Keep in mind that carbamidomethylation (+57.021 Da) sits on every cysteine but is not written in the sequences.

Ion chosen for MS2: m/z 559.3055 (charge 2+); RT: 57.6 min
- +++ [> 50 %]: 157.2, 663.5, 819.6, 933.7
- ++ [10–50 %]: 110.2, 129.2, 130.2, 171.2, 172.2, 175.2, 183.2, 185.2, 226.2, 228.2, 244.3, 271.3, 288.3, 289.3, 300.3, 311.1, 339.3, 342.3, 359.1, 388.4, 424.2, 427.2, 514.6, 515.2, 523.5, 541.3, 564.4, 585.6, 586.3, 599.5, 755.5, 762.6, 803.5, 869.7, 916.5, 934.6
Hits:
1. ALNGVVM(ox)ELR - very high, 99%
Formula: C47H84N14O15S
Mass error: +0.3 ppm
Protein: Malate dehydrogenase (mdh, Q9RXI8)
Position in protein: 51-60
Neutral mass: 1116.596 Da
Peak assignments:
157.2	a2 or y1-18
175.2	y1
185.2	b2
271.3	a3 or y2-17
288.3	y2
339.3	b4-17
564.4	y4
663.5	y5
762.6	y6
819.6	y7
916.5	y8-17
933.7	y8
934.6	y8 isotope

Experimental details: The peptides come from proteins digested with trypsin. Spectra were acquired by HCD fragmentation. Fragment m/z values are accurate only to about 0.5.